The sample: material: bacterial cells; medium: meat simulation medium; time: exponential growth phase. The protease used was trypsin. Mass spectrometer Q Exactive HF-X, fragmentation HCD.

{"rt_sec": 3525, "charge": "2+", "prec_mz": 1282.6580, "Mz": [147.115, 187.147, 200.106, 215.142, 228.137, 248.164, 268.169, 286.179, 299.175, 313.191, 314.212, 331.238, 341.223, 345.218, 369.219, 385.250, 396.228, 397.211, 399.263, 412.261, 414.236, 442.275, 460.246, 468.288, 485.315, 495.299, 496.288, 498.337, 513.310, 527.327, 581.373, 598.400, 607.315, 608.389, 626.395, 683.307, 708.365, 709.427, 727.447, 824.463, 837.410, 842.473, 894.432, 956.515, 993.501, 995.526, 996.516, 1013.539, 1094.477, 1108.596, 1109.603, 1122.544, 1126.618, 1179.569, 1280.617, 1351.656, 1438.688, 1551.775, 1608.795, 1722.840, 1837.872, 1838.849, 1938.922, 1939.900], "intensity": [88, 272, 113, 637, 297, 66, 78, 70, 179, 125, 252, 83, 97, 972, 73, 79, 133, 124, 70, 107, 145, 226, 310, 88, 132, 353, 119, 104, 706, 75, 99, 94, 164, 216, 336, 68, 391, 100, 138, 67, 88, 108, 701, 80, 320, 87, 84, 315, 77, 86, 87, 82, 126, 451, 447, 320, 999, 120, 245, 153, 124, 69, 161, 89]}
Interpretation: TLVQALTDNGISATGEVGETFDPTK
ID confidence: confident, 99%
Other possibilities: none found
Modifications: none | Chemical formula: C110H178N28O42 | Calculated monoisotopic mass: 2563.2653 Da | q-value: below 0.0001 | Neutral mass: 2563.301 Da | Stretches of unproven order: T1-L2
Fragment assignments: 147.115 [y1 +K] | 248.164 [y2 +T] | 345.218 [y3 +P] | 460.246 [y4 +D] | 607.315 [y5 +F] | 708.365 [y6 +T] | 837.410 [y7 +E] | 894.432 [y8 +G] | 993.501 [y9 +V] | 1122.544 [y10 +E] | 1179.569 [y11 +G] | 1280.617 [y12 +T] | 1351.656 [y13 +A] | 1438.688 [y14 +S] | 1551.775 [y15 +I] | 1608.795 [y16 +G] | 1722.840 [y17 +N] | 1837.872 [y18 +D] | 1938.922 [y19 +T] | 215.142 [b2 +TL] | 314.212 [b3 +V] | 442.275 [b4 +Q] | 513.310 [b5 +A] | 626.395 [b6 +L] | 727.447 [b7 +T] | 842.473 [b8 +D] | 956.515 [b9 +N] | 1013.539 [b10 +G] | 1126.618 [b11 +I] | 495.299 [b5-18] | 608.389 [b6-18] | 709.427 [b7-18] | 824.463 [b8-18] | 995.526 [b10-18] | 996.516 [b10-17] | 1109.603 [b11-17] | 187.147 [a2] | 485.315 [a5] | 598.400 [a6] | 200.106 [int(QA)] | 228.137 [int(VQ)] | 268.169 [int(ALT-18)] | 286.179 [int(ALT)] | 299.175 [int(VQA)] | 313.191 [int(QAL)] | 341.223 [int(LVQ)] | 412.261 [int(LVQA)]